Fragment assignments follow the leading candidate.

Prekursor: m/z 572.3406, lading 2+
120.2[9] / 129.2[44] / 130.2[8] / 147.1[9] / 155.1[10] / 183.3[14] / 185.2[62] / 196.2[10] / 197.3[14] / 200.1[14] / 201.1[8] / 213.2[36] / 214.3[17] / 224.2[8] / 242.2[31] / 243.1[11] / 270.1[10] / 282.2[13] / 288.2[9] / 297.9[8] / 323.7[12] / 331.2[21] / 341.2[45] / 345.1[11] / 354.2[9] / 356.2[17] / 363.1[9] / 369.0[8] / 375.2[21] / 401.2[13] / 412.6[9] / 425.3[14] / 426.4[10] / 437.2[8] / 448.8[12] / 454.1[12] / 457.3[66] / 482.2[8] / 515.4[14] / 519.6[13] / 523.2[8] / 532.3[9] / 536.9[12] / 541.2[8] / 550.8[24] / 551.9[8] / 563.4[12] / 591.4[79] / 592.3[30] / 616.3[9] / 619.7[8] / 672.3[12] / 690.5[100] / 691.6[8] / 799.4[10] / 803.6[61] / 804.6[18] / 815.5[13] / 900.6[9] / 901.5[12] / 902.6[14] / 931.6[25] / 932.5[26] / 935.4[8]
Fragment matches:
y6 690.5
y5 591.4
a2 185.2
y7 803.6
b3 341.2
b2 213.2
y5 isotope 592.3
y8 931.6
y3 375.2
y7 isotope 804.6
prec-H2O(2+) 563.4
y2 288.2
y9(2+) 523.2
y6 isotope 691.6
b4-NH3 437.2
Peptide: VLQLVTDSLR - 0.99
Elemental formula: C50H90N14O16 | Monoisotopic mass: 1142.6659 Da | Mass error: +0.6 ppm | Share of listed intensity explained: 44% | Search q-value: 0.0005 | Neutral mass: 1142.667 Da | Order not shown by the fragments: T6-D7, L9-R10

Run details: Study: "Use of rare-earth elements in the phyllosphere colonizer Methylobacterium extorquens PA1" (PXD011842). The sample was prepared from Methylorubrum extorquens PA1. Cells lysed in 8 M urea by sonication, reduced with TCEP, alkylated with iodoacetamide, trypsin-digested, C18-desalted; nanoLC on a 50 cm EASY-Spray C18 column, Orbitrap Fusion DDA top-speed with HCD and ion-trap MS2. Experimental condition: strain: PA1; material: bacterial cells. Peptides were produced with trypsin as the protease. Spectra were acquired by HCD fragmentation; the instrument was Orbitrap Fusion. Fragment tolerance: 0.5 m/z.